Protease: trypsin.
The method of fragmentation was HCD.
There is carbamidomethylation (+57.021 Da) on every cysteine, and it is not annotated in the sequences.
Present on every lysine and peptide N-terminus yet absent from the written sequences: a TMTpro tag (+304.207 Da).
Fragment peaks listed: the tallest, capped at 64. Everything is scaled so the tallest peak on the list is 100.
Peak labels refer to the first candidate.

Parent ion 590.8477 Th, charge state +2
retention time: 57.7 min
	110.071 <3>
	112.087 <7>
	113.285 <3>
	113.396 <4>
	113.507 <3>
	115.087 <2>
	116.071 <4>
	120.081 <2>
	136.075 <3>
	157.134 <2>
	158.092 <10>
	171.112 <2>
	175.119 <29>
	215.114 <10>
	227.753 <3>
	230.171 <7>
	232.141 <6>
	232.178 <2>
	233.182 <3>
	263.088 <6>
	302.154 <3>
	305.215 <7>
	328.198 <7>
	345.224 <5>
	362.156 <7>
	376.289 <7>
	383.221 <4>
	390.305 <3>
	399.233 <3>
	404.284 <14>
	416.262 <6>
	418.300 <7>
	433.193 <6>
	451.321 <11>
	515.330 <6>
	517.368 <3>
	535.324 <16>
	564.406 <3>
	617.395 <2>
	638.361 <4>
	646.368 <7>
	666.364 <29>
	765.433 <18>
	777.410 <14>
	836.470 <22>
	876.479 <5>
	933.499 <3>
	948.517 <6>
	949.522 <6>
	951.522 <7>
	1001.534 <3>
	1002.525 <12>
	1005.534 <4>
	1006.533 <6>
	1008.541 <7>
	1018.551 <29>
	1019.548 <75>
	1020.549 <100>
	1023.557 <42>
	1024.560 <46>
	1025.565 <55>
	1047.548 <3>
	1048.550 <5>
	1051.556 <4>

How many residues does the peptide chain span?
8 residues long.

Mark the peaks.
y1 +R = 175.119; y2 +G = 232.141; y3 +L = 345.224; y4 +A = 416.262; y5 +V = 515.330; y6 +M = 646.368; y7 +M = 777.410; b1 +V = 404.284; b2 +M = 535.324; b3 +M = 666.364; b4 +V = 765.433; b5 +A = 836.470; y1-NH3 = 158.092; y2-NH3 = 215.114; y3-NH3 = 328.198; y4-NH3 = 399.233; a1 = 376.289; int(MVA) = 302.154; int(MMV) = 362.156; int(MMVA) = 433.193; R-NH3 immonium = 112.087; cleaved tag = 305.215

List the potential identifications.
VMMVALGR
Conf.: near certain, 99%

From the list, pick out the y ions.
y1, y2, y3, y4, y5, y6 and y7.

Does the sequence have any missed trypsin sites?
Missed sites: 0.

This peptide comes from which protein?
mRNA turnover protein 4 homolog (MRTO4, Q9UKD2), residues 72 to 79.